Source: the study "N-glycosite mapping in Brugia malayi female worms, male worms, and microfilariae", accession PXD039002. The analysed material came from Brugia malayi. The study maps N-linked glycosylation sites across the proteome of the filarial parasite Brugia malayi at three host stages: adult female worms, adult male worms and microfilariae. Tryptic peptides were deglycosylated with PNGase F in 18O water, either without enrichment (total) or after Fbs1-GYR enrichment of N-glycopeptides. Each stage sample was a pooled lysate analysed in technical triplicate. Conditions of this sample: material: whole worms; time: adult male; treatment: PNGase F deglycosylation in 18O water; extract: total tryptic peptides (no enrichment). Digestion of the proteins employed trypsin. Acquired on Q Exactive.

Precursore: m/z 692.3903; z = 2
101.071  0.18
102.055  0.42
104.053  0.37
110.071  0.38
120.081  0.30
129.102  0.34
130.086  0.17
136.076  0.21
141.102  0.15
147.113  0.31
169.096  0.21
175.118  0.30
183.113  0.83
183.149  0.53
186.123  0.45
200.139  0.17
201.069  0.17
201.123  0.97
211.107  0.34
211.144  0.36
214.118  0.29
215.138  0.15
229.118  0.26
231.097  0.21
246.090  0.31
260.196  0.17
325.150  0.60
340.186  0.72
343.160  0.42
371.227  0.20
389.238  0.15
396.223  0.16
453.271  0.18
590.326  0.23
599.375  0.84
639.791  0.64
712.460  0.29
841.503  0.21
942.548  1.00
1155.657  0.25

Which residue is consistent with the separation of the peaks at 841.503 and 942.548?
The match is threonine (T): gap 101.045, residue mass 101.048.

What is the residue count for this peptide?
12 amino acid residues.

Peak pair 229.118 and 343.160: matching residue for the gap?
The gap is 114.042, which matches asparagine (N), residue mass 114.043.

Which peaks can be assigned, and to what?
942.548 [y8] | 201.123 [a2] | 599.375 [y5] | 340.186 [int(EIP)] | 325.150 [b3-H2O] | 183.149 [int(IP-CO)] | 186.123 [int(VN-CO)] | 102.055 [a1] | 343.160 [b3] | 211.144 [int(IP)] | 211.107 [b2-H2O] | 129.102 [y1-H2O] | 147.113 [y1] | 214.118 [int(VN)] | 712.460 [y6] | 229.118 [b2] | 1155.657 [y10] | 841.503 [y7] | 231.097 [int(TE)] | 371.227 [y3-H2O] | 453.271 [int(EIPI)] | 260.196 [y2] | 130.086 [y1-NH3] | 389.238 [y3]

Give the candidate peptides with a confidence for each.
EVNVTEIPIEIK
Estimated confidence: 99%

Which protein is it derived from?
Bm10401 (Bm10401, A0A1I9GD44), residues 727 to 738.